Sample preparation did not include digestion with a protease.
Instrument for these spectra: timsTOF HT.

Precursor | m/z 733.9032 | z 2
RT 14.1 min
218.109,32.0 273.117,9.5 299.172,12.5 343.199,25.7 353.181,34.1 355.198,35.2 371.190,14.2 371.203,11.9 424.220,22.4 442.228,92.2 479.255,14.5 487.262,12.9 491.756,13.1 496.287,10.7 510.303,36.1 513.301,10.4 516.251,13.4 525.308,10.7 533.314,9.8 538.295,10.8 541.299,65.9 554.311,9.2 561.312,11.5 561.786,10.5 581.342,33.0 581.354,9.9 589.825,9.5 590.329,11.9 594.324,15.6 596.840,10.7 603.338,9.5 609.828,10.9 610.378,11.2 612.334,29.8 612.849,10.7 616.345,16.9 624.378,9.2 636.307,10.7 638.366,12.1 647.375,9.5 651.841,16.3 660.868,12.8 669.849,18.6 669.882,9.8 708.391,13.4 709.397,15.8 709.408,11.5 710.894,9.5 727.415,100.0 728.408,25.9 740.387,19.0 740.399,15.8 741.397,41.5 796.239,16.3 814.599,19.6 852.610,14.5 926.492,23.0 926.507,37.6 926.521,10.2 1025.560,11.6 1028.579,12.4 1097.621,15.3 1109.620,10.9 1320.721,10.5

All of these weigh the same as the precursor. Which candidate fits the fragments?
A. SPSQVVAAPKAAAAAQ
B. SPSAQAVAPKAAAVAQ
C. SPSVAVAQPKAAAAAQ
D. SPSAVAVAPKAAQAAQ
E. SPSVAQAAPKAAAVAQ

Which one? C, SPSVAVAQPKAAAAAQ.

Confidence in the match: confident
Ion assignments:
727.415 → y8
442.228 → b5
541.299 → b6
926.507 → y10
510.303 → internal-PKAAAA
355.198 → internal-PSVA
353.181 → b4-H2O
612.334 → b7
343.199 → a4
424.220 → b5-H2O
616.345 → b14-H2O++
740.399 → b8
594.324 → b7-H2O
371.190 → b4
660.868 → b15++
299.172 → internal-VAQ
590.329 → b13++ isotope
1025.560 → y11
1320.721 → b15
513.301 → y11++
589.825 → b13++
554.311 → b12++